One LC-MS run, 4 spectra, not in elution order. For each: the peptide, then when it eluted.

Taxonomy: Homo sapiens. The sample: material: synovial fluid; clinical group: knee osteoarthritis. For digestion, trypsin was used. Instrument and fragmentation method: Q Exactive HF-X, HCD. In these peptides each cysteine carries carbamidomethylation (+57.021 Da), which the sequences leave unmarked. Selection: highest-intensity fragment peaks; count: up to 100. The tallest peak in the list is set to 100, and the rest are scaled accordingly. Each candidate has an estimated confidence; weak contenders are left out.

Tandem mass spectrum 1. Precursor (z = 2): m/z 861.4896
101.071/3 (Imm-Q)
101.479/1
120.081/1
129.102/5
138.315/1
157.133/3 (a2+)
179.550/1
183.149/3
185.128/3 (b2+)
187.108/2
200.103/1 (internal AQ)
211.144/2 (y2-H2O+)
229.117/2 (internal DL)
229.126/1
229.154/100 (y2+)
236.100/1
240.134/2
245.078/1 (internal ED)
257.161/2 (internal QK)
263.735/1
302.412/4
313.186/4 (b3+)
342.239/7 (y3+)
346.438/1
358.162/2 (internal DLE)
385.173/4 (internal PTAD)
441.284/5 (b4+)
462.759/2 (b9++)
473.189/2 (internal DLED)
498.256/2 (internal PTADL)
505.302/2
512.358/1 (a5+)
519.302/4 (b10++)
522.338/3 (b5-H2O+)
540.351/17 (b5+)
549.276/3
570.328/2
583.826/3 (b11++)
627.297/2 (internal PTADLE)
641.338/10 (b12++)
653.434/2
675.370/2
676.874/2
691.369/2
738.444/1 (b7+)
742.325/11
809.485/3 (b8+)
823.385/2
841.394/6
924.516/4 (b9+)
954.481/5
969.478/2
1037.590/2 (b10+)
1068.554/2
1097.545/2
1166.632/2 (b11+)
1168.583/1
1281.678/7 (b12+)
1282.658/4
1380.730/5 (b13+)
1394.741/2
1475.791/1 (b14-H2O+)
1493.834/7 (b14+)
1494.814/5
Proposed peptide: LAQKVPTADLEDVLPL [confident]
RT (min): 102.5

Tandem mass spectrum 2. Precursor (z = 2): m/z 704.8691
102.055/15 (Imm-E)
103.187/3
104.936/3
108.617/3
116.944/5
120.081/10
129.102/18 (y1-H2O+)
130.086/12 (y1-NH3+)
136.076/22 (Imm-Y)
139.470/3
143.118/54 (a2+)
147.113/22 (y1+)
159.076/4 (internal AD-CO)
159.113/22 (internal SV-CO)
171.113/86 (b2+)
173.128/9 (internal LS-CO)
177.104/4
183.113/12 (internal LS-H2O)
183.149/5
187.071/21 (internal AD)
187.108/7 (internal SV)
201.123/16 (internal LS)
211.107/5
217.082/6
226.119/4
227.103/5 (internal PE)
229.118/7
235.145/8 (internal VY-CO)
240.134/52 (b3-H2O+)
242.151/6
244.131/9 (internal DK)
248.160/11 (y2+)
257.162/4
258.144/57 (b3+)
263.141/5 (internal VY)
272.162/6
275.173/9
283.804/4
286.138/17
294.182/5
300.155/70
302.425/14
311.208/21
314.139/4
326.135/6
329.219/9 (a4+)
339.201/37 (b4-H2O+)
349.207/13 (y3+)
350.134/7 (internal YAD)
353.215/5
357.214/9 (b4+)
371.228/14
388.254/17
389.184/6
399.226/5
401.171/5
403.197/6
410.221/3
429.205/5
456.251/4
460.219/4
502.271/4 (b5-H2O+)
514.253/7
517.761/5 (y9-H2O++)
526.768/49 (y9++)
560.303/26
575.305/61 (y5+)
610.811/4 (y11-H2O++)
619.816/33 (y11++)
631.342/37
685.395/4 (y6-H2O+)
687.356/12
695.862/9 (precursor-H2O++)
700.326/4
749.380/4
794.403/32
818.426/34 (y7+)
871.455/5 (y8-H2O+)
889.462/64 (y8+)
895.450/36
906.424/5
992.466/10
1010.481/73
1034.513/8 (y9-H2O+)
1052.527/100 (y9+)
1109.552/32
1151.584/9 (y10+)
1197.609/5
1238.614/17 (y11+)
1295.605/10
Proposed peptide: GLSVYADKPETTK [confident]
RT (min): 49.6

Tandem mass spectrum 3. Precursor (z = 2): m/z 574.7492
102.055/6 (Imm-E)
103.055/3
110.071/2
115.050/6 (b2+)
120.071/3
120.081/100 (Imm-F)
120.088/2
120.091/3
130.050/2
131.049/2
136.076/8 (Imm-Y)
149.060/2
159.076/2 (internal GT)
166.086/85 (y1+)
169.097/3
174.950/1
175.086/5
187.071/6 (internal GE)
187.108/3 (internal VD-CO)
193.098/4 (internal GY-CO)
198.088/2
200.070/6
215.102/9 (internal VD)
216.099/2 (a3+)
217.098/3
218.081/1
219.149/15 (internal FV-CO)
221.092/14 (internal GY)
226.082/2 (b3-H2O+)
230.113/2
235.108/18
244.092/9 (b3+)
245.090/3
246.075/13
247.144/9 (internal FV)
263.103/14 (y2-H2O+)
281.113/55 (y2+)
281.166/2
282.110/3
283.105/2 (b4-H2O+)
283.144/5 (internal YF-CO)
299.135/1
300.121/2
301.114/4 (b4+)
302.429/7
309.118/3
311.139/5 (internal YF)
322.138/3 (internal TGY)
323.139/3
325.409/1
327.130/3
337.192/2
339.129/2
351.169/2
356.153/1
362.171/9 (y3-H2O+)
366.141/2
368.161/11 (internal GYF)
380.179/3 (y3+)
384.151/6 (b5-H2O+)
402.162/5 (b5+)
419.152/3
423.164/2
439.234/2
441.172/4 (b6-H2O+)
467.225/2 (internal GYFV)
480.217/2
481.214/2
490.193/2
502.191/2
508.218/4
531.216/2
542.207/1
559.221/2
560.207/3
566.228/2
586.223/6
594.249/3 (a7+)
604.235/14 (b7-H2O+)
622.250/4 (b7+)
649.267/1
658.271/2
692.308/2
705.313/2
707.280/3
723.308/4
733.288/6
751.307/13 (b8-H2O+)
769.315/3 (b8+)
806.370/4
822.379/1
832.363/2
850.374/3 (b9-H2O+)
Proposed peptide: GGEGTGYFVDF [confident]
RT (min): 98.7

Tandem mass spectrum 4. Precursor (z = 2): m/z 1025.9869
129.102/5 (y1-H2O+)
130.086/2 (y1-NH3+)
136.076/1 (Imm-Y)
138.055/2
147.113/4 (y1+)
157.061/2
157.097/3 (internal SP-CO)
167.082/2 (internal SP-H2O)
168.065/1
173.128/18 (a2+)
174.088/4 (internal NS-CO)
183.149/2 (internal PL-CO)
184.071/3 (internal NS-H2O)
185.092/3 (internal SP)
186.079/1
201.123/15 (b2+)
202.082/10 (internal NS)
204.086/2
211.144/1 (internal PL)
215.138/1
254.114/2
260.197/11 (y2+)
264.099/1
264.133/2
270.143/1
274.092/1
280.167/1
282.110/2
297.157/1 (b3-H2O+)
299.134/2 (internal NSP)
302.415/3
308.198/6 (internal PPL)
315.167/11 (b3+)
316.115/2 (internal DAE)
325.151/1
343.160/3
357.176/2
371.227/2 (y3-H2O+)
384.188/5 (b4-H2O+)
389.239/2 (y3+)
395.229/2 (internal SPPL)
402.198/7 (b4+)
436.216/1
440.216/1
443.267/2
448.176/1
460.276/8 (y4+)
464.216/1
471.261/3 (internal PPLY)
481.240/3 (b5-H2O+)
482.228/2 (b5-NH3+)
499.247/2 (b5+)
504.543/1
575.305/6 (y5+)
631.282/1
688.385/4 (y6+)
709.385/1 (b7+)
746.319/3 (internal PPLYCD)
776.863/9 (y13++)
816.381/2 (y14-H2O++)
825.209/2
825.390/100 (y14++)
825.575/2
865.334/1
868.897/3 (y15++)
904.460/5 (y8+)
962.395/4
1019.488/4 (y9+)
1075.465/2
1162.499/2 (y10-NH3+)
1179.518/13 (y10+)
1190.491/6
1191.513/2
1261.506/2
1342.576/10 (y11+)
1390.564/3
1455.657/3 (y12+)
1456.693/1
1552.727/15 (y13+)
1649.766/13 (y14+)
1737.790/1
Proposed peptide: SINSPPLYCDSEIDAELK [confident]
RT (min): 80.1